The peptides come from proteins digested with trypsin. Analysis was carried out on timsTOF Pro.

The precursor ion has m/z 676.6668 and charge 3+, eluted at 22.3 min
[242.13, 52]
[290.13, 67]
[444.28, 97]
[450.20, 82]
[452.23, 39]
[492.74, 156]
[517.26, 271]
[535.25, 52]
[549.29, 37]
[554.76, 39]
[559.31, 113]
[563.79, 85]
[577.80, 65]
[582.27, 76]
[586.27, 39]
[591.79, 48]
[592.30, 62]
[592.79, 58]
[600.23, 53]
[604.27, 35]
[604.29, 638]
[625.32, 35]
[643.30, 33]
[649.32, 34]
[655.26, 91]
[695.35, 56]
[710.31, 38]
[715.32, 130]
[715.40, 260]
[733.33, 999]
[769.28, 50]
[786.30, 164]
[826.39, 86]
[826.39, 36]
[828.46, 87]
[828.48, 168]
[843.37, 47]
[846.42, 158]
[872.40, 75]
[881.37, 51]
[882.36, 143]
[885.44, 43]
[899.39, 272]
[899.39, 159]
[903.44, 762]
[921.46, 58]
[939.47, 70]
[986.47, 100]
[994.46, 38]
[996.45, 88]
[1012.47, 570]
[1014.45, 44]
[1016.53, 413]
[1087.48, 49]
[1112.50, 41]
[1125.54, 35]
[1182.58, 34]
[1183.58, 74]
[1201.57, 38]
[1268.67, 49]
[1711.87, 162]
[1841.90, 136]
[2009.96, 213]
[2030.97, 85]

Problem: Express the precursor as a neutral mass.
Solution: Subtract 1.00728 from the m/z and multiply the result by 3: 2026.979 Da.

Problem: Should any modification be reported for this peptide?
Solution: Nope.

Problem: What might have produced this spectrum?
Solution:
1) WMAEHMLLLGIESPDGTK | very high

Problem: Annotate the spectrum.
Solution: 290.13 a2; 450.20 b7++; 452.23 y9++; 517.26 y5; 586.27 y6-H2O; 591.79 b10++; 604.29 y6; 655.26 b5; 715.32 y7-H2O; 733.33 y7; 786.30 b6; 846.42 y8; 881.37 b7-H2O; 885.44 y9-H2O; 899.39 b7; 903.44 y9; 921.46 y17++; 994.46 b8-H2O; 1012.47 b8; 1016.53 y10; 1125.54 b9; 1182.58 b10; 1841.90 y17
Looks chimeric with: AASQGVEGSGWGILGVDPISK [z=3] - 559.31 y5; 643.30 b7; 715.40 y7; 828.48 y8; 1087.48 b12